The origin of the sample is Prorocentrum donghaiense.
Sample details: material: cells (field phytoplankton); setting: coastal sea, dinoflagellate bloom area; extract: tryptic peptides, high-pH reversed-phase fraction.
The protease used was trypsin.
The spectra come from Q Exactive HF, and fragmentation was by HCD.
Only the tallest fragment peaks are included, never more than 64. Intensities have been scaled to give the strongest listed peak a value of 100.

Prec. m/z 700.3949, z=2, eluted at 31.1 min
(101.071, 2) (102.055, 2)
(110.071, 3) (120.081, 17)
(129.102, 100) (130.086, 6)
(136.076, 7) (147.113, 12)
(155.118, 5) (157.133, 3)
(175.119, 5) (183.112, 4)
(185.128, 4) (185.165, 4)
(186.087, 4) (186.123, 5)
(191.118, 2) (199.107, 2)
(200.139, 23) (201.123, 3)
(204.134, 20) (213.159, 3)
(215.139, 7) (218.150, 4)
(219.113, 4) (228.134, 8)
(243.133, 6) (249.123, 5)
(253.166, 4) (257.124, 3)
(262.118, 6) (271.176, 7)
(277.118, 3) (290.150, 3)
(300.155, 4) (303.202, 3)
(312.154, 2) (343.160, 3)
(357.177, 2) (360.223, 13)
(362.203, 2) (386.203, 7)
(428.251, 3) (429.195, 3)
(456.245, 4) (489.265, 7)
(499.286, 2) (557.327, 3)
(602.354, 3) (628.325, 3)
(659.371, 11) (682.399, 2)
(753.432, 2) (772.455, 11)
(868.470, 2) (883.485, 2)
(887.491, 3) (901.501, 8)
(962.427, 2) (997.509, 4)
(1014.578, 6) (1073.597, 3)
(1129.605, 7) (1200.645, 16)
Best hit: AKADLELGLEGVGK
Confidence in the match: very high
Modifications: none; Calculated monoisotopic mass: 1398.7718 Da; Intensity explained: 68%; Backbone bonds with an ion: 12 of 13; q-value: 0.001; Observed mass: 1398.775 Da; Peptide ends: one end was not made by the enzyme; Residues whose order the peaks leave open: A1-K2
Labelled peaks: 102.055 is E immonium | 129.102 is y1-H2O | 130.086 is y1-NH3 | 147.113 is y1 | 183.112 is b2-NH3 | 186.123 is y2-H2O | 200.139 is b2 | 204.134 is y2 | 253.166 is b3-H2O | 271.176 is b3 | 300.155 is int. ADL | 303.202 is y3 | 343.160 is int. EGVG | 357.177 is int. GLEG | 360.223 is y4 | 362.203 is b7-H2O 2+ | 386.203 is b4 | 428.251 is int. KADL | 429.195 is int. ADLE | 489.265 is y5 | 499.286 is b5 | 602.354 is y6 | 628.325 is b6 | 659.371 is y7 | 772.455 is y8 | 883.485 is y9-H2O | 901.501 is y9 | 1014.578 is y10 | 1129.605 is y11 | 1200.645 is y12